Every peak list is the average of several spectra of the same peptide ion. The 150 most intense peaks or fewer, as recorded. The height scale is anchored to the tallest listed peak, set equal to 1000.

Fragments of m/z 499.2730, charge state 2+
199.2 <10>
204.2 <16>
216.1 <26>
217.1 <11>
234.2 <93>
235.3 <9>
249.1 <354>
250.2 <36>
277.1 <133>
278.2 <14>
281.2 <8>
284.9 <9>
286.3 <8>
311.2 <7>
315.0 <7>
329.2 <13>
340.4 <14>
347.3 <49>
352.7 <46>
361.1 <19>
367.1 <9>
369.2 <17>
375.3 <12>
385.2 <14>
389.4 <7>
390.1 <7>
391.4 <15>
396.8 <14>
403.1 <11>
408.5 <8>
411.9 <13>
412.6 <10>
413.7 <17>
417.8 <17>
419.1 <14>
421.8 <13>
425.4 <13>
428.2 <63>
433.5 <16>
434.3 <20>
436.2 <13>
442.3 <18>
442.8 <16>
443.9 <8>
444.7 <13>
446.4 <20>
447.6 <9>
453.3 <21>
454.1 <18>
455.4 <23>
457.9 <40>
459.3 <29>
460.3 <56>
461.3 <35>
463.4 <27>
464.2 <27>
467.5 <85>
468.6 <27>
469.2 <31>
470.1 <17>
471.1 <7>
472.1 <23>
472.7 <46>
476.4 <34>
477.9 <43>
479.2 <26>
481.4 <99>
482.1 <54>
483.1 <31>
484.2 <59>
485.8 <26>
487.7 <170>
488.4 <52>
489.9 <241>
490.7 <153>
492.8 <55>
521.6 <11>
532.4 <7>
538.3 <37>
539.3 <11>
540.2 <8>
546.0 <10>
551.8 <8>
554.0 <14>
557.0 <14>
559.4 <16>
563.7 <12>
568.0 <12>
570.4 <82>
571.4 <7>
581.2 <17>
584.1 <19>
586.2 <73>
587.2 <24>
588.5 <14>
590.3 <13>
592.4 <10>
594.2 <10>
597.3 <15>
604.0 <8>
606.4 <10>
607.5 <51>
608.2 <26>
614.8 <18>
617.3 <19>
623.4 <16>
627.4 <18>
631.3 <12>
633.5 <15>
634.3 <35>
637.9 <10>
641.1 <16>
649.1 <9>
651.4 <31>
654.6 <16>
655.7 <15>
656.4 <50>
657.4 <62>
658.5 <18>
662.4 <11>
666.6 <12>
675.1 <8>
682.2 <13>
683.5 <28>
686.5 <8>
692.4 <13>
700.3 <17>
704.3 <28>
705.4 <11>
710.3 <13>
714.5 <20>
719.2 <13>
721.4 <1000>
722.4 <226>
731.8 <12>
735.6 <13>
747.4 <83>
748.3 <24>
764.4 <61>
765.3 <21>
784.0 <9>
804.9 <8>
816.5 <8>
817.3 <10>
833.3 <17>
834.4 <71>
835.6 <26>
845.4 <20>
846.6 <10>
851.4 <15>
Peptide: YLNM(ox)LLSK 99%
Formula: C45H76N10O13S
Theoretical neutral mass: 996.5314 Da
Bond coverage: 5 of 7
Source protein: Mitochondrial fission 1 protein (fis1, Q9USZ8)
Location: 100-107
Species: Schizosaccharomyces pombe
Fragment annotation: [(216.1, "y2-H2O"), (234.2, "y2"), (249.1, "a2"), (277.1, "b2"), (347.3, "y3"), (460.3, "y4"), (538.3, "b4"), (539.3, "b4 13C"), (607.5, "y5"), (634.3, "b5-NH3"), (651.4, "b5"), (721.4, "y6"), (722.4, "y6 13C"), (747.4, "b6-NH3"), (748.3, "b6-NH3 13C"), (764.4, "b6"), (765.3, "b6 13C")]

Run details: The material is from Schizosaccharomyces pombe. Fragmented by CID. Low-resolution MS/MS; allow 0.5 m/z on fragment masses.